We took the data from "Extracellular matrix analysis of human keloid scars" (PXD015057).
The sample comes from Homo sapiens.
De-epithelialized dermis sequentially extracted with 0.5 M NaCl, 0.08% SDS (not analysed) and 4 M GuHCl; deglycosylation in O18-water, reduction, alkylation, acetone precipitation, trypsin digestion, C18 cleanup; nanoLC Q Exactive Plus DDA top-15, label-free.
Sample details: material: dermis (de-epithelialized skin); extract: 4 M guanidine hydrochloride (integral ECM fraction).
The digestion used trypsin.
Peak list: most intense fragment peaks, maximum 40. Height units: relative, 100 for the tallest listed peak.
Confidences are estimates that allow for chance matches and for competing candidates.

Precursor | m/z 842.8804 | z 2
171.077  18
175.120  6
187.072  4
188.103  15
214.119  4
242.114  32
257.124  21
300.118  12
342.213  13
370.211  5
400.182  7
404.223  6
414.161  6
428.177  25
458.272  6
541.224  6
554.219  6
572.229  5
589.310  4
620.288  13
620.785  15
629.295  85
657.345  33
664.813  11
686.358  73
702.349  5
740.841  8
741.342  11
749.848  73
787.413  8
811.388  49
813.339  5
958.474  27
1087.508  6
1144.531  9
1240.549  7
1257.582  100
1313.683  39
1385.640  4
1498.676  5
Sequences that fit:
#1 GEP[+15.9949]GAP[+15.9949]GENGTPGQTGAR, 90%
Chemical formula: C66H105N23O29 | Calculated mass: 1683.7449 Da | Mass error: +0.8 ppm | Explained intensity: 75% | Bond coverage: 12 of 17 | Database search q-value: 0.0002 | Protein match: Collagen alpha-2(I) chain (COL1A2, P08123) | Position in protein: 199-216 | Order not shown by the fragments: G1-E2, N9-G10, G13-Q14, T15-A17
Identified fragments: 1257.582 y13, 629.295 y13++, 749.848 y16++, 686.358 y7, 242.114 int. P[+15.9949]GA, 958.474 y10, 428.177 b5, 171.077 int. P[+15.9949]G, 620.785 y13-NH3++, 620.288 y13-H2O++, 300.118 b3, 741.342 y16-NH3++, 664.813 y14++, 1144.531 y12, 787.413 y8, 740.841 y16-H2O++, 400.182 a5, 1240.549 y13-NH3, 541.224 b6, 404.223 y4, 175.120 y1, 1087.508 y11, 414.161 int. P[+15.9949]GEN, 572.229 int. P[+15.9949]GENGT, 1498.676 y16, 1385.640 y15, 187.072 b2, 589.310 y6